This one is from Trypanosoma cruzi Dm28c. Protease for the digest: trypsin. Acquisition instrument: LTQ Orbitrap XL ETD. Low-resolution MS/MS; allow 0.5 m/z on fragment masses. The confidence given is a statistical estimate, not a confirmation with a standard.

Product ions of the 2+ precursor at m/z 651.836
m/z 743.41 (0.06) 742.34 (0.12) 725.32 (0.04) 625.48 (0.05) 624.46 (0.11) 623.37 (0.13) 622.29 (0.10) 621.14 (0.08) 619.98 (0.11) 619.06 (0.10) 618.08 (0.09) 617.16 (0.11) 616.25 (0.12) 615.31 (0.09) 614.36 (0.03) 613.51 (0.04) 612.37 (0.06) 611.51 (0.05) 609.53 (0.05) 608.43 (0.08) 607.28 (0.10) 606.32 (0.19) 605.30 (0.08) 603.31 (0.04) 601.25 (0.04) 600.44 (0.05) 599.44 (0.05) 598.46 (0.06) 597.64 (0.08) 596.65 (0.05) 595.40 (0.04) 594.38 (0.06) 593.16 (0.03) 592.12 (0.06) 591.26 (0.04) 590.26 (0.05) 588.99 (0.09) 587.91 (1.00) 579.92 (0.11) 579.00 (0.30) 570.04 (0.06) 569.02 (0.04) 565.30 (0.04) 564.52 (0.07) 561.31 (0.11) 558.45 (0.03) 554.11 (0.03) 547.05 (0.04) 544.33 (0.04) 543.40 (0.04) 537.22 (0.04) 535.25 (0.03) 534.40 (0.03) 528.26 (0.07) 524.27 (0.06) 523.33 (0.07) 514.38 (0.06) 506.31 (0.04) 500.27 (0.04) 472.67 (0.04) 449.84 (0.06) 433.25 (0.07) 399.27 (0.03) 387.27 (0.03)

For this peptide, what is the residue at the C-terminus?
Lysine (K)

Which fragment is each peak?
{"b6": 742.34, "y4": 561.31, "b4": 528.26, "b6 13C": 743.41, "b3": 399.27}

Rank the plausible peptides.
RIEEVDREEK
How sure: firm, 98%
Next best: none

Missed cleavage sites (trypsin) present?
The chain stayed uncut after R1 and R7, which makes 2.

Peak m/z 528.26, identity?
m/z 528.26: b4, the first 4 residues (RIEE), charge 1+.

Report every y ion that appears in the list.
y4.

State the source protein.
Paraflagellar rod protein 3 (TCDM_07792, V5BDW8), residues 346 to 355.